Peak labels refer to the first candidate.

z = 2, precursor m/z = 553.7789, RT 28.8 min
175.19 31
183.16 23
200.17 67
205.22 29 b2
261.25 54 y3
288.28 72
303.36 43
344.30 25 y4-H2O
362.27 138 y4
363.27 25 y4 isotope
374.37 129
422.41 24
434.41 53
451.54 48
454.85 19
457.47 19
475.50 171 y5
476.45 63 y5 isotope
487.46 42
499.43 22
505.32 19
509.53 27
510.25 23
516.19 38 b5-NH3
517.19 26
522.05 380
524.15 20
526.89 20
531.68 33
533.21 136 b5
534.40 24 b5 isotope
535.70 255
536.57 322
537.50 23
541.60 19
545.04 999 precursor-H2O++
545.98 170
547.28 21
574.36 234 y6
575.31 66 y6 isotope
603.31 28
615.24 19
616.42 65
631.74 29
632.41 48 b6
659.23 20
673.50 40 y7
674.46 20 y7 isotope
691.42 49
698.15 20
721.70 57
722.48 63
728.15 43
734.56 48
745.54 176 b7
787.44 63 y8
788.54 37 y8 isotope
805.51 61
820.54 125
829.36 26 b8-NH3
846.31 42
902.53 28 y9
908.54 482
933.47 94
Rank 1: M[Oxidation]GDNVVLTGGK 99%
Modified residues: oxidation on M1
Formula: C45H79N13O17S
Calculated monoisotopic mass: 1105.5438 Da
Explained intensity: 43%
Bonds covered: 7 of 10
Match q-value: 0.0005
Observed mass: 1105.543 Da
Residues whose order the peaks leave open: M1-G2, G9-K11

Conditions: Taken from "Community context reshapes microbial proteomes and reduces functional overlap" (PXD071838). For digestion, trypsin was used. Fragmentation was carried out by CID. Fragments were measured at unit resolution, so match them within 0.5 m/z.